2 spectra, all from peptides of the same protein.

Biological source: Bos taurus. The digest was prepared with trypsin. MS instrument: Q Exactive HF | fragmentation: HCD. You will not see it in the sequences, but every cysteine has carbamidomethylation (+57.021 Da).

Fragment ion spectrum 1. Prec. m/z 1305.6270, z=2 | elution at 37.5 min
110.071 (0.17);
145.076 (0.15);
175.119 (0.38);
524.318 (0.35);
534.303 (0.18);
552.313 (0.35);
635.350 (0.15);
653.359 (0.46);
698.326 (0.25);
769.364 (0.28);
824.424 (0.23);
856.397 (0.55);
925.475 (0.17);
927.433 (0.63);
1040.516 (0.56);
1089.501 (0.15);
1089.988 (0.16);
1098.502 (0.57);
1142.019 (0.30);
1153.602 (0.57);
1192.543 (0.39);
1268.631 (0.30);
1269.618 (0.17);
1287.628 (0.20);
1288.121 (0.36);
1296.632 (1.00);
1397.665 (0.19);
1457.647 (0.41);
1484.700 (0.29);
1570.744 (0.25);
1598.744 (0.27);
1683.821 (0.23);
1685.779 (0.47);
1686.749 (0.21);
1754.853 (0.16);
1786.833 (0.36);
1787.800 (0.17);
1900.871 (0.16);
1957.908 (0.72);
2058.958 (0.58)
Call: LLTSHTGNTSNSEDILASACYTVR, 99%
Identified fragments:
precursor-H2O++ 1296.632
y18 1957.908
y8 927.433
y19 2058.958
y20++ 1098.502
y10 1153.602
y9 1040.516
y7 856.397
y15 1685.779
b6 653.359
b14 1457.647
y22++ 1192.543
y1 175.119
y16 1786.833
a5 524.318
b5 552.313
y21++ 1142.019
y11 1268.631
y13 1484.700
y6 769.364
y14 1598.744
b15 1570.744
y5 698.326
b8 824.424
b16 1683.821
y12 1397.665
b5-H2O 534.303
imm(H) 110.071
b9 925.475
y17 1900.871
y20-NH3++ 1089.988
b17 1754.853
b6-H2O 635.350
y20-H2O++ 1089.501

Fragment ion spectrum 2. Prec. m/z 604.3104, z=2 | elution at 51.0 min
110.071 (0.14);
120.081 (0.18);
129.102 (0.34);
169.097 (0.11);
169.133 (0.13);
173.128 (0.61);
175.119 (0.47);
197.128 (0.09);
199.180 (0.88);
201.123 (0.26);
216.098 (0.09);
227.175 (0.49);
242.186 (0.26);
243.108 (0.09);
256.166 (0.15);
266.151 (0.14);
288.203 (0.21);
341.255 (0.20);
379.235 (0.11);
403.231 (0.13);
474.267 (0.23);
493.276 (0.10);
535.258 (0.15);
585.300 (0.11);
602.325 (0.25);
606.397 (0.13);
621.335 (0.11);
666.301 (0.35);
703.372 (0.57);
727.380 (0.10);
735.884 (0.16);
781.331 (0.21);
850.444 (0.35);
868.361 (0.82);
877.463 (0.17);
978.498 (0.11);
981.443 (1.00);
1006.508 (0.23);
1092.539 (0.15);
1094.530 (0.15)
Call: LLLSDMWSSR, 99%
Identified fragments:
y8 981.443
a2 199.180
y7 868.361
int. LS-CO 173.128
b2 227.175
y1 175.119
y5 666.301
int. LS 201.123
y6 781.331
y9 1094.530
y4 535.258
Probably co-isolated: LKVPPAINQFTQALDR, 3+, precursor 604.34. Ions: b2 242.186, b3 341.255, y3 403.231, y4 474.267, y5 602.325, b6 606.397, y6 703.372, y7 850.444, y8 978.498, y9 1092.539

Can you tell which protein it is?
Plakophilin-1 (PKP1, Q28161).

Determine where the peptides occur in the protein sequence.
LLTSHTGNTSNSEDILASACYTVR (623-646), LLLSDMWSSR (686-695).

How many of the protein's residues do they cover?
Out of 727 residues, 34; that is 5%.